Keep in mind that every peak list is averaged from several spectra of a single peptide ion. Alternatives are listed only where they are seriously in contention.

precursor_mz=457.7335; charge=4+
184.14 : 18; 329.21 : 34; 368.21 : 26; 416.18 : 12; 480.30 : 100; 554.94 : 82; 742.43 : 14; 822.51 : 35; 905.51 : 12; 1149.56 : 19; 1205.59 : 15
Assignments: 184.14 -> y3^2+; 480.30 -> y4; 554.94 -> y10^2+; 822.51 -> y7; 1205.59 -> a11
Ranking:
- AEIYN[+0.9840]KDGNKVDLYGK	toss-up, 55%
- AEIYNKDGN[+0.9840]KVDLYGK	long shot, 35%
Positional isomers that this scan does not fully resolve.
From protein: Outer membrane porin F (ompF, P02931)

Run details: Sample organism: Escherichia coli. How were the ions fragmented? By HCD. Expect fragment mass errors of up to 0.5 m/z.